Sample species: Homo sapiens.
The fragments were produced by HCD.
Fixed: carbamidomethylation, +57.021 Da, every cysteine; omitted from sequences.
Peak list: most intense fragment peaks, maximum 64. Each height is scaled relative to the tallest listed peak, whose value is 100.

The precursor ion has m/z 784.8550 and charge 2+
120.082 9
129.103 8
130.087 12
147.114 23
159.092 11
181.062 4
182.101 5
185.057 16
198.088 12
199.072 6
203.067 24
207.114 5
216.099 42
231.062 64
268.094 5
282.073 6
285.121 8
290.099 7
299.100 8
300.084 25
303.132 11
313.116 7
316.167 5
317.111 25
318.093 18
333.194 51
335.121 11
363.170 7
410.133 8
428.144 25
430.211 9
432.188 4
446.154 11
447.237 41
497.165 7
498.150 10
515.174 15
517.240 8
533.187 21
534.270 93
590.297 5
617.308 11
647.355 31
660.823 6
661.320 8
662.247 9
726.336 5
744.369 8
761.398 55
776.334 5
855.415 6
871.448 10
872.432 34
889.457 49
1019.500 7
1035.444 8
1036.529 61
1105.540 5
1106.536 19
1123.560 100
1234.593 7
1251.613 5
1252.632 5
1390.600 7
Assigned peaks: 147.114: y1 +K, 333.194: y2 +W, 447.237: y3 +N, 534.270: y4 +S, 647.355: y5 +L, 761.398: y6 +N, 889.457: y7 +Q, 1036.529: y8 +F, 1123.560: y9 +S, 1251.613: y10 +Q, 231.062: b2 +DD, 318.093: b3 +S, 446.154: b4 +Q, 533.187: b5 +S, 1035.444: b9, 129.103: y1-H2O, 130.087: y1-NH3, 316.167: y2-NH3, 430.211: y3-NH3, 517.240: y4-NH3, 744.369: y6-NH3, 871.448: y7-H2O, 872.432: y7-NH3, 1019.500: y8-NH3, 1105.540: y9-H2O, 1106.536: y9-NH3, 1234.593: y10-NH3, 617.308: y10-H2O 2+, 660.823: y11-H2O 2+, 661.320: y11-NH3 2+, 300.084: b3-H2O, 428.144: b4-H2O, 515.174: b5-H2O, 662.247: b6-H2O, 203.067: a2, 290.099: a3, 198.088: int(SQ-H2O), 216.099: int(SQ), 285.121: int(SQS-H2O), 303.132: int(SQS), 363.170: int(QSF), 120.082: Imm-F, 159.092: Imm-W
Best candidate: DDSQSFQNLSNWK
Reliability: 99%
Other contenders: n/a
Molecular formula: C67H97N19O25
Error: +3.3 ppm
Source protein: Ras-related protein Rab-9A (RAB9A, P51151)
Residues the ladder does not order: none